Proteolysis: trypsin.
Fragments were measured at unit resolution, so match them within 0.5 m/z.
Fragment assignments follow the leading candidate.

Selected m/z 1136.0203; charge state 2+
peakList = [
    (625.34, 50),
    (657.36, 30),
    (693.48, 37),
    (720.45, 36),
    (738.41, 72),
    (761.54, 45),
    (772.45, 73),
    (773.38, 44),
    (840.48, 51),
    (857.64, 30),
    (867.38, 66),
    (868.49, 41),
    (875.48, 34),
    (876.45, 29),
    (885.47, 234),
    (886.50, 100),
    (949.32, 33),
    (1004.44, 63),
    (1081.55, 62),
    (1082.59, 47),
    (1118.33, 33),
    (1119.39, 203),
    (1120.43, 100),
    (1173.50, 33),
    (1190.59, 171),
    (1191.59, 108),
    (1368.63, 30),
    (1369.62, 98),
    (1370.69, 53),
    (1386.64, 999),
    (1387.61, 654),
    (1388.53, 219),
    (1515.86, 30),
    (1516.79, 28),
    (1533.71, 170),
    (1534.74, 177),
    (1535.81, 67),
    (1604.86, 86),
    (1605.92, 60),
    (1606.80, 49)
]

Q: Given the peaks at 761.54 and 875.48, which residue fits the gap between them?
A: They sit 113.94 apart, and that matches asparagine (N) (residue mass 114.04).

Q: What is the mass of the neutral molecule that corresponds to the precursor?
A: Subtract 1.00728 from the m/z and multiply the result by 2: 2270.026 Da.

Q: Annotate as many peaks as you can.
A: {"761.54": "y6+", "875.48": "y7+", "1004.44": "y8+", "1119.39": "y9+", "1190.59": "y10+", "1386.64": "y12+", "1533.71": "y13+", "1604.86": "y14+", "738.41": "b6+", "885.47": "b7+", "1081.55": "b9+", "1173.50": "y10-NH3+", "1369.62": "y12-NH3+", "720.45": "b6-H2O+", "867.38": "b7-H2O+", "886.50": "b7+ isotope", "1082.59": "b9+ isotope", "1120.43": "y9+ isotope", "1191.59": "y10+ isotope", "1370.69": "y12-NH3+ isotope", "1387.61": "y12+ isotope", "1534.74": "y13+ isotope", "1605.92": "y14+ isotope"}

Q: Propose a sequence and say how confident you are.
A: IDFYQAFPVADENNTNEQR
P(correct): 99%

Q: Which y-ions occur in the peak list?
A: y6, y7, y8, y9, y10, y12, y13 and y14.

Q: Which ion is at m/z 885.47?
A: m/z 885.47 corresponds to b7+, i.e. the first 7 residues (IDFYQAF), charge 1+.

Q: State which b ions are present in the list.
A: b6, b7 and b9.